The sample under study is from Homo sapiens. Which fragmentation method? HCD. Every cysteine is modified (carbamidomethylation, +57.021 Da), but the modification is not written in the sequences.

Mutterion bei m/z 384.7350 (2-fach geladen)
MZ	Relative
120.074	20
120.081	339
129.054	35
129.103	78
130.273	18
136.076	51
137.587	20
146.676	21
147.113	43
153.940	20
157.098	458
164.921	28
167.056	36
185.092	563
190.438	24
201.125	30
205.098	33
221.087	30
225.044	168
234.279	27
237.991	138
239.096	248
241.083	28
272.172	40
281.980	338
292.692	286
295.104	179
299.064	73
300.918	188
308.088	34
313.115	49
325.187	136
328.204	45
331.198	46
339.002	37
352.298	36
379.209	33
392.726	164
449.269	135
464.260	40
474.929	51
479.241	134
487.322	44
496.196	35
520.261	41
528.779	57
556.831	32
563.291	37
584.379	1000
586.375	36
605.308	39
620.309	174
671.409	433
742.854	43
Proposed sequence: PSPVGALK
Est. probability: 35%
Close rivals: PSPVQLK, probability 20%
More than one sequence is compatible with the scan.
What each peak is, assuming the first:
y6: 584.379
b2: 185.092
a2: 157.098
y7: 671.409
y6^2+: 292.692
int. PVGA: 325.187
y1-H2O: 129.103
y5: 487.322
y1: 147.113